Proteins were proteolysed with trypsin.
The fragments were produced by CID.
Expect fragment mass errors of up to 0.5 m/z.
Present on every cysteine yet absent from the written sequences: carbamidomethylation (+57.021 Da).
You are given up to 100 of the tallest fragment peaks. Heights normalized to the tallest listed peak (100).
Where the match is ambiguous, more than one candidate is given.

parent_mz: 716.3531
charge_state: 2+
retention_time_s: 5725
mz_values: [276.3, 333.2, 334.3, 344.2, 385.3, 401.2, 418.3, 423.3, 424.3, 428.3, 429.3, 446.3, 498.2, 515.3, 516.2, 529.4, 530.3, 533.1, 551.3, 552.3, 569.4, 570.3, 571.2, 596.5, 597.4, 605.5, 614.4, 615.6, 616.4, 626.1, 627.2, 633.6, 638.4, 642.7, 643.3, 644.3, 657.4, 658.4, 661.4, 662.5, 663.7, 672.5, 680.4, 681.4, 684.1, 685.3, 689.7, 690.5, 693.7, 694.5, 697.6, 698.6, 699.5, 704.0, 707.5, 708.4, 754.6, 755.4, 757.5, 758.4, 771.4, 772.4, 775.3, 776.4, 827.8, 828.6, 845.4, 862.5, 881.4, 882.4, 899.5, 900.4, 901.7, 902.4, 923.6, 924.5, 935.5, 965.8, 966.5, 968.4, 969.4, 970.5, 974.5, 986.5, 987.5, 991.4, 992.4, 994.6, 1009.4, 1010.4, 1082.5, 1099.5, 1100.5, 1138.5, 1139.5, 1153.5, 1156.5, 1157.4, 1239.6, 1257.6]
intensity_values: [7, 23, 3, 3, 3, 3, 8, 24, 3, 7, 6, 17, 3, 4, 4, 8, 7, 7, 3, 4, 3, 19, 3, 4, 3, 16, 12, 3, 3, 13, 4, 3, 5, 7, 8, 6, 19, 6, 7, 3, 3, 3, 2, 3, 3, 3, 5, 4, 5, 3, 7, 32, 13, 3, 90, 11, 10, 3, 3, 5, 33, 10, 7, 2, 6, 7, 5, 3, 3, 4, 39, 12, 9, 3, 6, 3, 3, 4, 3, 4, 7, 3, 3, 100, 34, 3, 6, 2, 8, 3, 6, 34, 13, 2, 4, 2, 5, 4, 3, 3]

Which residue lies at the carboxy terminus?
R, that is, arginine.

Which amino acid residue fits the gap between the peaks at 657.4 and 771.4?
The spacing of 114.0 matches asparagine (N), whose residue mass is 114.0.

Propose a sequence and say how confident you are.
FGQLSQNSFFTR
Match probability: 0.99

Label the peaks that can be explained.
y8 (986.5), prec-H2O^2 (707.5), y7 (899.5), y9 (1099.5), y8 iso1 (987.5), y6 (771.4), y3 (423.3), b3 (333.2), y5 (657.4), y4 (570.3), b4 (446.3), y10-H2O^2 (605.5), y9 iso1 (1100.5), y10^2 (614.4), y7 iso1 (900.4), y6 iso1 (772.4), b9 (1009.4), b6-H2O (643.3), a4 (418.3), b4-H2O (428.3), b6 (661.4), y2 (276.3), b7 (775.3), y9-NH3 (1082.5), b9-NH3 (992.4), y5 iso1 (658.4), b8-NH3 (845.4), b10 (1156.5), b7-NH3 (758.4), b5-NH3 (516.2), b5-H2O (515.3), y4-H2O (552.3), y7-NH3 (882.4), b10 iso1 (1157.4), b11 (1257.6), b8 (862.5), b9-H2O (991.4), b6 iso1 (662.5), y4 iso1 (571.2), y3 iso1 (424.3), y7-H2O (881.4), b9 iso1 (1010.4), b7-H2O (757.5), b11-H2O (1239.6), b10-H2O (1138.5), b7 iso1 (776.4)

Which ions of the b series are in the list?
b3, b4, b6, b7, b8, b9, b10 and b11.